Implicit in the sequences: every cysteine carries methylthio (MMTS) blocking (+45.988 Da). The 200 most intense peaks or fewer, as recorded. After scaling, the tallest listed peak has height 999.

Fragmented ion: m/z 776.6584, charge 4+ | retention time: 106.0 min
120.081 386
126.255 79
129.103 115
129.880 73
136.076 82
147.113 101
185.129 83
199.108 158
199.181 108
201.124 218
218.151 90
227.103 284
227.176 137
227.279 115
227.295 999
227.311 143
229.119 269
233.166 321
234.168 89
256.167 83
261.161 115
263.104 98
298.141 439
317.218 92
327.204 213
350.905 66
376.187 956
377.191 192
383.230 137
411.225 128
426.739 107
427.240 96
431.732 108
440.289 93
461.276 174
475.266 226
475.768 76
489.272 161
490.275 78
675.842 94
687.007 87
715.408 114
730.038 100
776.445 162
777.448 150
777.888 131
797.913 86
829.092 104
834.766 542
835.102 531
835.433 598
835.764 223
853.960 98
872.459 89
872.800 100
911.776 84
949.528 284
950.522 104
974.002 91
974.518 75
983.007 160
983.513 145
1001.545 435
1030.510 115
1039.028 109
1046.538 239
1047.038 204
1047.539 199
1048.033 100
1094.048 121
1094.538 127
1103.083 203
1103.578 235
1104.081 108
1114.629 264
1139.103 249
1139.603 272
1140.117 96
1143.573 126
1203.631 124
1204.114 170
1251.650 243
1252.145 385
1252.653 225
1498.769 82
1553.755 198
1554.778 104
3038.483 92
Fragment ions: b3 376.187 | y22+++ 2nd isotope 835.433 | y22+++ 834.766 | y22+++ isotope 835.102 | PEA internal 298.141 | imm. F 120.081 | y22++ isotope 1252.145 | a2 233.166 | PE internal 227.103 | y9 949.528 | DL internal 229.119 | y22++ 1251.650 | y18++ 1046.538 | y19++ isotope 1103.578 | y9++ 475.266 | y22++ 2nd isotope 1252.653 | y22+++ 3rd isotope 835.764 | y2-NH3 201.124 | VQV internal 327.204 | y18++ isotope 1047.038 | y19++ 1103.083 | y18++ 2nd isotope 1047.539 | b3 isotope 377.191 | a4 461.276 | b4 489.272 | PE-CO internal 199.108 | LL internal 227.176 | LPEA internal 411.225 | y11-NH3 1203.631 | b2 261.161 | y1-H2O 129.103 | y7 715.408 | LL-CO internal 199.181 | y19++ 2nd isotope 1104.081 | y8++ 426.739 | y9 isotope 950.522 | y1 147.113 | y18++ 3rd isotope 1048.033 | y23+++ isotope 872.800 | FD internal 263.104 | y15++ 853.960 | y8++ isotope 427.240 | y3 317.218 | y17-NH3++ 974.002 | y2 218.151 | a2 isotope 234.168 | y23+++ 872.459 | AI internal 185.129 | b4 isotope 490.275 | y9++ isotope 475.768
Possible identities:
#1 LFDLLPEAIQEQLMLERDPHGNVQVAK (99%)
Mods: none
Elemental formula: C138H223N37O42S
Mass error: -4.1 ppm
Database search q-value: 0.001
Source protein: Pyrophosphate--fructose 6-phosphate 1-phosphotransferase subunit beta 1 (PFP-BETA1, Q8W4M5)
Position in protein: 377-403

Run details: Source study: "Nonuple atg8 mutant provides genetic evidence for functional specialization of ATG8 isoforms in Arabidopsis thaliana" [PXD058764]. The sample under study is from Arabidopsis thaliana. Recorded for this sample: strain: Col-0; material: seedlings, 7-day-old; extract: streptavidin pull-down of biotinylated proteins, on-bead trypsin digest. Digest: trypsin. Instrument = Orbitrap Exploris 480; fragmentation = HCD.